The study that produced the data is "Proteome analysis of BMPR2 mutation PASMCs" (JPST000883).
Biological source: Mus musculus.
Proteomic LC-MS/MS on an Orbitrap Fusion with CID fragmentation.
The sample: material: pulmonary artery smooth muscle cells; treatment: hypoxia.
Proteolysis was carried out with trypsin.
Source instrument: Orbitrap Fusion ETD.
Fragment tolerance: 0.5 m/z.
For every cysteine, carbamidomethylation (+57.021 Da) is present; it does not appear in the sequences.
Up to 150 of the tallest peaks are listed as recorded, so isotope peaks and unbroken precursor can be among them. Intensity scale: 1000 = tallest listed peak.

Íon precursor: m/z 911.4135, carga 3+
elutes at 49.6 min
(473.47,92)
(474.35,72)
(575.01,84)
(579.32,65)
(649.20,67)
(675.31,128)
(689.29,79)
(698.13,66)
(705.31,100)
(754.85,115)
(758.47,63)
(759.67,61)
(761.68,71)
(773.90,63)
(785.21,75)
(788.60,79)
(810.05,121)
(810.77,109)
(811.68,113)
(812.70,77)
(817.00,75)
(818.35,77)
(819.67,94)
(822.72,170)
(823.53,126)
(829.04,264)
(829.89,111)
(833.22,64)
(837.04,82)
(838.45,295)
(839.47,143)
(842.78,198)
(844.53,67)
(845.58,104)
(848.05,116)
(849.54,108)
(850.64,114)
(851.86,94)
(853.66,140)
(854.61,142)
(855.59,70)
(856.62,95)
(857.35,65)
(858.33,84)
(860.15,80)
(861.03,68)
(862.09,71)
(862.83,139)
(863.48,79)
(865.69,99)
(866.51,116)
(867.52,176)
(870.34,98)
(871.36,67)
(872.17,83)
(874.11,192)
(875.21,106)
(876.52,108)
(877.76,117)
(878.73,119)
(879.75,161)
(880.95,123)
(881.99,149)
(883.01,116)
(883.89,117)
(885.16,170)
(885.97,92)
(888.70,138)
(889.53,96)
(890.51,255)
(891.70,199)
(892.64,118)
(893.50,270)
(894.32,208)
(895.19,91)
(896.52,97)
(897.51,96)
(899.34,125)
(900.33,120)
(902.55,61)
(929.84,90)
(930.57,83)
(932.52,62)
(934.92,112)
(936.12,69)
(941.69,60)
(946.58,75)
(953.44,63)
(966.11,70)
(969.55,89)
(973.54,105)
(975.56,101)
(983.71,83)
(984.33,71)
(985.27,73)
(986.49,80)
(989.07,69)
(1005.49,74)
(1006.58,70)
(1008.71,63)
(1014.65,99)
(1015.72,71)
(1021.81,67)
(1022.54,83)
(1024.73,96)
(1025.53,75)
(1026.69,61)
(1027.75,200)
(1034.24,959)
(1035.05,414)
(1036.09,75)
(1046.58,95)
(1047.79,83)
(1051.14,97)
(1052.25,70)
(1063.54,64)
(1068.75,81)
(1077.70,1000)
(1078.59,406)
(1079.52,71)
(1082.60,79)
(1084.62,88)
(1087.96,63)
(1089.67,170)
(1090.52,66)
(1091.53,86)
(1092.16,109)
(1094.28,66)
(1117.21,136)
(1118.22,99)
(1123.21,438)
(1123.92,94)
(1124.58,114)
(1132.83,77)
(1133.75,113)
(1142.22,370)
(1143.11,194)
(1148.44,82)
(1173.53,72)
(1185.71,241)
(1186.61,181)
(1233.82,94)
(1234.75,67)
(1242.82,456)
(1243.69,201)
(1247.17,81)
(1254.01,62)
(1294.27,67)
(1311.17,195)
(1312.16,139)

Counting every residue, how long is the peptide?
Residue count: 24.

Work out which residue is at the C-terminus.
Residue: arginine (R).

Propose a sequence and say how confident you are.
FTNSESPTSYSHMDSDKLSGLWSR, probability 0.99

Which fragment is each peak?
579.32: b(5)
705.31: y(6)
810.05: y(14)^2
818.35: y(7)
934.92: y(16)^2
946.58: y(8)
1014.65: b(18)^2
1034.24: y(18)^2
1077.70: y(19)^2
1142.22: y(20)^2
1185.71: y(21)^2
1242.82: y(22)^2

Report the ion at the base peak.
The peak at m/z 1077.70 is assigned to y(19)^2, which represents the last 19 residues (SPTSYSHMDSDKLSGLWSR), charge 2+.

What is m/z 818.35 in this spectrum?
The ion y(7) gives the peak at m/z 818.35; it corresponds to the last 7 residues (LSGLWSR), charge 1+.

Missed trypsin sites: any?
1 left uncut: after K17.

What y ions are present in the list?
y6, y7, y8, y14, y16, y18, y19, y20, y21 and y22.